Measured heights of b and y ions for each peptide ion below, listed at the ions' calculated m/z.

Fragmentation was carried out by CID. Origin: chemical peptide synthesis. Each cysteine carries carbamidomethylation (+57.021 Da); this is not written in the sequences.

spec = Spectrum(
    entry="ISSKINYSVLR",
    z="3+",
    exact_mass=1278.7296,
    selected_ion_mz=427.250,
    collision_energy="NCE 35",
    msms=[(175.119,6,"y1"),(194.139,1,"y3 2+"),(201.123,15,"b2"),(237.655,14,"y4 2+"),(265.171,7,"b5 2+"),(288.155,25,"b3"),(319.187,65,"y5 2+"),(322.192,36,"b6 2+"),(376.208,5,"y6 2+"),(387.271,28,"y3"),(403.724,76,"b7 2+"),(416.250,9,"b4"),(447.240,9,"b8 2+"),(474.303,100,"y4"),(496.774,7,"b9 2+"),(529.334,6,"b5"),(540.314,38,"y9 2+"),(553.316,4,"b10 2+"),(583.830,32,"y10 2+"),(637.367,40,"y5"),(643.377,31,"b6"),(751.410,2,"y6"),(806.441,4,"b7")]
)

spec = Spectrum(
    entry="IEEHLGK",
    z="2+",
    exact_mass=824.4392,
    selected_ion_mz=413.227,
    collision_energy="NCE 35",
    msms=[(147.113,2,"y1"),(204.134,10,"y2"),(243.134,41,"b2"),(292.164,1,"y5 2+"),(317.218,10,"y3"),(356.685,5,"y6 2+"),(372.177,6,"b3"),(454.277,18,"y4"),(509.235,8,"b4"),(583.320,100,"y5"),(622.320,11,"b5"),(679.341,8,"b6"),(712.362,35,"y6")]
)

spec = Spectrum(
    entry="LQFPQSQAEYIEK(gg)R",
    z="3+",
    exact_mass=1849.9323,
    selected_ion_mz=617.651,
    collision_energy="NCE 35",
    msms=[(242.150,10,"b2"),(330.195,1,"y4 2+"),(389.218,6,"b3"),(411.727,3,"y5 2+"),(417.257,3,"y2"),(511.767,3,"y7 2+"),(546.299,8,"y3"),(575.796,1,"y8 2+"),(659.383,5,"y4"),(731.868,26,"y11 2+"),(805.402,100,"y12 2+"),(822.447,4,"y5"),(869.431,2,"y13 2+"),(951.489,2,"y6"),(1029.500,2,"b9"),(1192.563,1,"b10")]
)

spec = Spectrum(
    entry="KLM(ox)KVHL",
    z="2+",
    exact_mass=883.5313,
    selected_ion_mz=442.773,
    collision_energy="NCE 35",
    msms=[(242.186,4,"b2"),(259.162,1,"b4 2+"),(269.161,10,"y2"),(368.229,18,"y3"),(377.226,100,"b6 2+"),(378.725,6,"y6 2+"),(389.222,17,"b3"),(496.324,4,"y4"),(517.317,3,"b4"),(616.385,5,"b5"),(643.360,12,"y5"),(753.444,1,"b6"),(756.444,18,"y6")]
)

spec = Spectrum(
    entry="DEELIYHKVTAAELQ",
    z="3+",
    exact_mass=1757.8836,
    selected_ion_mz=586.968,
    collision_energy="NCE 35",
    msms=[(245.077,1,"b2"),(260.160,3,"y2"),(374.119,1,"b3"),(487.203,2,"b4"),(564.290,2,"b9 2+"),(600.288,2,"b5"),(614.814,1,"b10 2+"),(636.851,1,"y11 2+"),(650.333,1,"b11 2+"),(685.851,4,"b12 2+"),(693.393,2,"y12 2+"),(750.372,35,"b13 2+"),(757.914,6,"y13 2+"),(763.351,3,"b6"),(806.914,100,"b14 2+"),(900.410,1,"b7")]
)

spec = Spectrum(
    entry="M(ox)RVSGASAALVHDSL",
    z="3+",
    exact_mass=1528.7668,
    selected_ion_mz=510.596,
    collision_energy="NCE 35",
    msms=[(219.134,2,"y2"),(334.161,2,"y3"),(342.190,4,"y6 2+"),(353.171,3,"b7 2+"),(377.708,5,"y7 2+"),(388.690,23,"b8 2+"),(413.227,4,"y8 2+"),(424.208,30,"b9 2+"),(456.743,3,"y9 2+"),(471.220,11,"y4"),(480.750,34,"b10 2+"),(490.244,2,"b4"),(492.261,4,"y10 2+"),(530.284,9,"b11 2+"),(547.266,1,"b5"),(570.288,33,"y5"),(598.814,12,"b12 2+"),(618.303,3,"b6"),(656.327,7,"b13 2+"),(683.372,18,"y6"),(691.873,6,"y14 2+"),(699.843,100,"b14 2+"),(705.335,4,"b7"),(754.409,13,"y7"),(776.372,6,"b8"),(825.446,2,"y8"),(847.409,7,"b9")]
)

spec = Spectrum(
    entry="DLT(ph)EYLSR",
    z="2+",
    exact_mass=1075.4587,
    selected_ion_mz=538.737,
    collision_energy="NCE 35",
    msms=[(175.119,9,"y1"),(229.118,31,"b2"),(262.151,59,"y2"),(334.174,4,"y5 2+"),(375.235,100,"y3"),(410.132,21,"b3"),(424.681,7,"y6 2+"),(481.223,73,"y7 2+"),(667.341,36,"y5"),(702.238,22,"b5"),(815.322,12,"b6"),(848.355,85,"y6"),(902.354,5,"b7")]
)

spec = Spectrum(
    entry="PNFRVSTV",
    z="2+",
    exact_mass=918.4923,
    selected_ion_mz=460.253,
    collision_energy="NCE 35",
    msms=[(212.103,39,"b2"),(219.134,25,"y2"),(258.140,1,"b4 2+"),(306.166,5,"y3"),(307.674,7,"b5 2+"),(351.190,14,"b6 2+"),(359.171,9,"b3"),(401.714,72,"b7 2+"),(405.234,3,"y4"),(411.727,1,"y7 2+"),(515.273,22,"b4"),(561.336,21,"y5"),(614.341,30,"b5"),(701.373,43,"b6"),(708.404,100,"y6"),(802.421,32,"b7"),(822.447,54,"y7")]
)

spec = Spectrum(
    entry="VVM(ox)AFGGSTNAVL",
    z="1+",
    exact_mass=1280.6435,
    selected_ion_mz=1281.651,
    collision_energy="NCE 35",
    msms=[(564.285,3,"b5"),(621.307,1,"b6"),(661.352,2,"y7"),(678.328,5,"b7"),(718.373,6,"y8"),(765.360,4,"b8"),(865.441,2,"y9"),(866.408,3,"b9"),(936.479,3,"y10"),(980.451,7,"b10"),(1051.488,55,"b11"),(1083.514,7,"y11"),(1150.556,100,"b12"),(1182.582,2,"y12")]
)

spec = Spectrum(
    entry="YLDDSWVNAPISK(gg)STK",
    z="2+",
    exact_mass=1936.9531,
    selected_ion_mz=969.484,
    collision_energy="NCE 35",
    msms=[(335.193,5,"y3"),(392.182,3,"b3"),(507.209,9,"b4"),(530.293,1,"y9 2+"),(577.330,6,"y4"),(579.828,2,"y10 2+"),(594.241,4,"b5"),(664.362,23,"y5"),(672.867,4,"y11 2+"),(716.383,6,"y12 2+"),(773.897,10,"y13 2+"),(777.446,2,"y6"),(780.320,10,"b6"),(802.391,1,"b13 2+"),(831.410,18,"y14 2+"),(874.499,99,"y7"),(879.388,16,"b7"),(887.952,3,"y15 2+"),(896.431,4,"b15 2+"),(945.536,39,"y8"),(993.431,5,"b8"),(1059.579,100,"y9"),(1064.468,21,"b9"),(1158.648,52,"y10"),(1161.521,1,"b10"),(1274.605,4,"b11"),(1344.727,16,"y11"),(1431.759,8,"y12"),(1546.786,2,"y13"),(1603.775,6,"b13"),(1661.813,1,"y14"),(1690.807,1,"b14"),(1791.855,1,"b15")]
)

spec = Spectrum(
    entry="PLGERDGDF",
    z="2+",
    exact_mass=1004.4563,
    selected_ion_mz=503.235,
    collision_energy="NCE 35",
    msms=[(166.086,5,"y1"),(211.144,15,"b2"),(268.166,3,"b3"),(277.158,2,"b5 2+"),(281.113,16,"y2"),(334.672,13,"b6 2+"),(338.135,3,"y3"),(363.182,1,"b7 2+"),(369.656,2,"y6 2+"),(397.208,6,"b4"),(398.167,4,"y7 2+"),(420.696,61,"b8 2+"),(453.162,5,"y4"),(454.709,8,"y8 2+"),(553.309,7,"b5"),(609.263,10,"y5"),(668.336,11,"b6"),(725.358,3,"b7"),(738.305,3,"y6"),(795.327,100,"y7"),(840.385,6,"b8"),(908.411,21,"y8")]
)

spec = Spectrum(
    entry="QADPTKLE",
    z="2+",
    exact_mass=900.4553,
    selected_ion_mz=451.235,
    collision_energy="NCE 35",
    msms=[(148.060,27,"y1"),(200.103,18,"b2"),(261.145,55,"y2"),(294.174,100,"y5 2+"),(315.130,18,"b3"),(351.687,27,"y6 2+"),(389.239,18,"y3"),(490.287,9,"y4"),(587.340,55,"y5"),(702.367,36,"y6")]
)

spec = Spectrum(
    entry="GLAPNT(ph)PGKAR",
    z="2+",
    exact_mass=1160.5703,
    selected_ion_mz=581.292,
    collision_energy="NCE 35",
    msms=[(171.113,1,"b2"),(175.119,2,"y1"),(242.150,2,"b3"),(246.156,7,"y2"),(374.251,5,"y3"),(412.195,27,"y7 2+"),(431.272,1,"y4"),(458.718,2,"b9 2+"),(460.721,100,"y8 2+"),(494.237,2,"b10 2+"),(496.240,49,"y9 2+"),(528.325,42,"y5"),(552.782,5,"y10 2+"),(709.339,1,"y6"),(731.312,8,"b7"),(823.382,3,"y7"),(916.429,5,"b9"),(920.435,10,"y8"),(987.466,2,"b10"),(991.472,2,"y9")]
)

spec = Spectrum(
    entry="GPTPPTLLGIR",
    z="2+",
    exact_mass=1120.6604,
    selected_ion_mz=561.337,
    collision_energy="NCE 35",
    msms=[(256.129,4,"b3"),(345.224,2,"y3"),(385.250,3,"y7 2+"),(433.777,100,"y8 2+"),(458.309,2,"y4"),(484.300,9,"y9 2+"),(672.440,3,"y6"),(769.493,13,"y7"),(777.451,2,"b8"),(866.546,23,"y8"),(967.594,4,"y9")]
)